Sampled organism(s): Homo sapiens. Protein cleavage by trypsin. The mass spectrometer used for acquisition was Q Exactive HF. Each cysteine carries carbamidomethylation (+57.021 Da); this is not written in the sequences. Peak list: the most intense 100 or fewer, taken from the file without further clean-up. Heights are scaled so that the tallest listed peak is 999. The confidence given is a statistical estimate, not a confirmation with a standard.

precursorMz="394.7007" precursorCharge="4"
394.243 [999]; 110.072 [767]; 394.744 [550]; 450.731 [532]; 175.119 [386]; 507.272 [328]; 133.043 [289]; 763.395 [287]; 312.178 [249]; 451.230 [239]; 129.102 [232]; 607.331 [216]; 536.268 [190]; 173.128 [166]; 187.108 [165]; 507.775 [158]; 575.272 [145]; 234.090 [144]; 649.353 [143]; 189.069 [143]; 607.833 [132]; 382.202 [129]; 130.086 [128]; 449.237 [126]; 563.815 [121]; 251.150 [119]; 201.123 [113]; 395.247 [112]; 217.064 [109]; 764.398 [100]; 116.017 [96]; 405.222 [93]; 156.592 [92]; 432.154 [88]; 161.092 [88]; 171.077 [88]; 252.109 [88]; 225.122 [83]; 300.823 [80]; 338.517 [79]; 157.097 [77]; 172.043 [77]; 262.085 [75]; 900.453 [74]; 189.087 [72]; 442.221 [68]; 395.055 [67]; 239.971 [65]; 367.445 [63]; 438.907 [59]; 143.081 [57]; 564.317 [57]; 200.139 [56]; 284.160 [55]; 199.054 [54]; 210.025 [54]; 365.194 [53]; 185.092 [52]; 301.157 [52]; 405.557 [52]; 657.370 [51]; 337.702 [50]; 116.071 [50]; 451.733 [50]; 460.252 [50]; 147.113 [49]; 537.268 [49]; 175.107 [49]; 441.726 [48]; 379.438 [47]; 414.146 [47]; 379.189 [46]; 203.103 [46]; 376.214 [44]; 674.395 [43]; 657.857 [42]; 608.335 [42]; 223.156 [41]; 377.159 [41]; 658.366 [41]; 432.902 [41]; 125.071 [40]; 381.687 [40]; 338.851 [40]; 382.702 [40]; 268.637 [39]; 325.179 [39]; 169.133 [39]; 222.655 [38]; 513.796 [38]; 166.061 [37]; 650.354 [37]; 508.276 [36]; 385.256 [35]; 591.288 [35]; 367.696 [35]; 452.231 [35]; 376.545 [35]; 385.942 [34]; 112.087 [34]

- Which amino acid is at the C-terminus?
  R (arginine).

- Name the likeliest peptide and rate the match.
  CTTSILHNLSHHR (99%)

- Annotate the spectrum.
  imm(H) (110.072), y7++ (450.731), y1 (175.119), y8++ (507.272), a1 (133.043), y6 (763.395), y2 (312.178), y7++ iso1 (451.230), y10++ (607.331), y4 (536.268), SI-CO internal (173.128), y8++ iso1 (507.775), a2 (234.090), y5 (649.353), y10++ iso1 (607.833), y6++ (382.202), y3 (449.237), y9++ (563.815), LH internal (251.150), SI internal (201.123), y6 iso1 (764.398), y10+++ (405.222), y2++ (156.592), b4-H2O (432.154), TS-CO internal (161.092), TS-H2O internal (171.077), HN internal (252.109), y3++ (225.122), y7+++ (300.823), y8+++ (338.517), b2 (262.085), y7 (900.453), TS internal (189.087), y7-NH3++ (442.221), y11+++ (438.907), y9++ iso1 (564.317), LHN internal (365.194), TT-H2O internal (185.092), y7+++ iso1 (301.157), y10+++ iso1 (405.557), y7++ iso2 (451.733), y4 iso1 (537.268), TT-CO internal (175.107), y7-H2O++ (441.726), TT internal (203.103), y9+++ (376.214), y11++ (657.857), y10++ iso2 (608.335), LH-CO internal (223.156), y8+++ iso1 (338.851), y6++ iso1 (382.702), y4++ (268.637), y5++ (325.179), y5 iso1 (650.354), y8++ iso2 (508.276), y7++ iso3 (452.231), y9+++ iso1 (376.545), imm(R-NH3) (112.087)

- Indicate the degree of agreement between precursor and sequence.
  Calculated m/z 394.7007 implies an error of +0.1 ppm.